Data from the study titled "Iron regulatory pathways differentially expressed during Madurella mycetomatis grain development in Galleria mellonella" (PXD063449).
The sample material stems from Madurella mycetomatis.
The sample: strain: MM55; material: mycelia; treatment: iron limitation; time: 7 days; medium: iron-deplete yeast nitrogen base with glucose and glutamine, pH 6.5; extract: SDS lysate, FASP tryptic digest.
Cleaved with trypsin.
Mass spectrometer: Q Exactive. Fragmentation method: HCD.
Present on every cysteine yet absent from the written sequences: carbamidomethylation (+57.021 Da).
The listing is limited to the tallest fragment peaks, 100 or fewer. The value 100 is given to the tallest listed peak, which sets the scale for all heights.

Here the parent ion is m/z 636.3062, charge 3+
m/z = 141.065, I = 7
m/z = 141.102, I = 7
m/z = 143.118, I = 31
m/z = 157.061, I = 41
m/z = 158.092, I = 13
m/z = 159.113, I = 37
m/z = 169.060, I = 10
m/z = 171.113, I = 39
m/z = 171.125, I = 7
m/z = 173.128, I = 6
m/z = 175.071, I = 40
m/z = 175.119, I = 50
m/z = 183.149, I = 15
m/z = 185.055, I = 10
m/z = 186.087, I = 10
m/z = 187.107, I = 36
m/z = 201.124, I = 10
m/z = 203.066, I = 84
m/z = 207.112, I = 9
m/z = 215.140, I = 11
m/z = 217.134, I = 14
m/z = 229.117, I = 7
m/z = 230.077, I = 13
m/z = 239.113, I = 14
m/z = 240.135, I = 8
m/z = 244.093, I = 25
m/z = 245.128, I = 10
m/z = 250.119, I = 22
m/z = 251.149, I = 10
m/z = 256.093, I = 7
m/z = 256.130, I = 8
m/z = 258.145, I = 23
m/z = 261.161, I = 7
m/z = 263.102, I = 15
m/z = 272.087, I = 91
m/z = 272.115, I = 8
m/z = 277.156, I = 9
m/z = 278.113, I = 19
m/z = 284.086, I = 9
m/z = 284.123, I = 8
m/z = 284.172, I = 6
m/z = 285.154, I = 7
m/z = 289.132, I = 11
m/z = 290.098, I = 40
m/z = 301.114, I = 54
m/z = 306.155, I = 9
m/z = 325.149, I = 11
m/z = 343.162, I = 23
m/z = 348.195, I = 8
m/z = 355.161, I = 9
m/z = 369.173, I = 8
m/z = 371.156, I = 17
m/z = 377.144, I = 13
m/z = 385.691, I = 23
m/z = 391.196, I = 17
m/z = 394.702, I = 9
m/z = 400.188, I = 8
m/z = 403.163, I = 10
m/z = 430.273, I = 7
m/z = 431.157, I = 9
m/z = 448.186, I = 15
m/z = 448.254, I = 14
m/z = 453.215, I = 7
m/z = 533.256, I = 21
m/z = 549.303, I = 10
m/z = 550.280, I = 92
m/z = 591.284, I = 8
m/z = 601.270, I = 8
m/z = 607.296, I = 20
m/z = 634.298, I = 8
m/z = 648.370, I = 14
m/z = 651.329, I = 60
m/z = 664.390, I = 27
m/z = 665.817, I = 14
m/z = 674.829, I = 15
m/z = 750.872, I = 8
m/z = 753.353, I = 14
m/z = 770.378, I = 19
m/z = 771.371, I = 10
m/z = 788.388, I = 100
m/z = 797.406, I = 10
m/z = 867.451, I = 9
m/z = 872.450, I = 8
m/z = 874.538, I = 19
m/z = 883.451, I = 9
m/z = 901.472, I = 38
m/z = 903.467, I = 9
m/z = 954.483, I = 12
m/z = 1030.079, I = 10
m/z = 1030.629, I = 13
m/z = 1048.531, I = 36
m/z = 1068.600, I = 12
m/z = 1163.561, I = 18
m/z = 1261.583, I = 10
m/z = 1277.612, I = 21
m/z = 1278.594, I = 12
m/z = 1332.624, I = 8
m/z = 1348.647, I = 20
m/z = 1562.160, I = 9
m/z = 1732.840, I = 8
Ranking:
1) SDSVAVANDFLHTPFMR (0.99)
Elemental formula: C84H127N23O26S; Mass error: -4.0 ppm; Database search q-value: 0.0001; Organism: Madurella mycetomatis; Observed mass: 1905.897 Da; Order taken from the database: V4-V6, P14-M16
What each peak is:
788.39 → y6
550.28 → y4
272.09 → b3-H2O
203.07 → b2
651.33 → y5
301.11 → int(AND)
175.12 → y1
290.10 → b3
175.07 → a2
171.11 → int(VA)
901.47 → y7
159.11 → int(SV-CO)
1048.53 → y8
187.11 → int(SV)
143.12 → int(VA-CO)
258.15 → int(SVA)
385.69 → y6-H2O²⁺
533.26 → y4-NH3
1277.61 → y10
1348.65 → y11
607.30 → y16³⁺
770.38 → y6-H2O
1163.56 → y9
371.16 → b4-H2O
263.10 → int(DF)
448.19 → int(ANDF)
674.83 → y11²⁺
665.82 → y11-H2O²⁺
217.13 → int(PF-CO)
239.11 → int(HT)
158.09 → y1-NH3
230.08 → int(ND)
377.14 → int(NDF)
289.13 → y2-NH3
251.15 → int(LH)
186.09 → int(AN)
245.13 → int(PF)
185.06 → b2-H2O
394.70 → y6²⁺
634.30 → y5-NH3
750.87 → y13-H2O²⁺
240.14 → int(SVA-H2O)
285.15 → int(VAN)
261.16 → int(FL)